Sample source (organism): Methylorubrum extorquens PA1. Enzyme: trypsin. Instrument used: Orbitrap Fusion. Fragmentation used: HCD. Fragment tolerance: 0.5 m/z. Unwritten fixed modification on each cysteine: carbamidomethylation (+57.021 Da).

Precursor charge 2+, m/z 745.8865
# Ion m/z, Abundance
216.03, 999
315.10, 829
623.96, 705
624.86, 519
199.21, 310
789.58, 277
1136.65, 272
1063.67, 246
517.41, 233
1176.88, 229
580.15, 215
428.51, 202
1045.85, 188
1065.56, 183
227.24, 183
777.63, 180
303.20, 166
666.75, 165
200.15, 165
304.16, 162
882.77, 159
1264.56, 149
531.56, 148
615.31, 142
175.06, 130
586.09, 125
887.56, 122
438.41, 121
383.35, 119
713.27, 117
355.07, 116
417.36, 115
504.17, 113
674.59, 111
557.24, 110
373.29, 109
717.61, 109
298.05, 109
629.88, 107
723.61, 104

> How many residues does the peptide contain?
14 residues long.

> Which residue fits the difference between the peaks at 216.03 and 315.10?
Gap of 99.07 observed, consistent with residue mass 99.07 for valine (V).

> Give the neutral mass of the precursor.
The m/z less the proton mass (1.00728), all multiplied by 2, is 1489.758 Da.

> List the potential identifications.
TNVIGTQVM[Oxidation]LDGAR, probability 0.99

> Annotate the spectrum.
- y1, 175.06
- b2-NH3, 199.21
- b2, 216.03
- y3, 303.20
- b3, 315.10
- b4, 428.51
- y9++, 504.17
- y5, 531.56
- y11-H2O++, 580.15
- y7, 777.63
- y8-H2O, 887.56
- y10, 1063.67
- y11, 1176.88

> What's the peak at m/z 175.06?
That's y1 at m/z 175.06, in other words the last residue (R), charge 1+.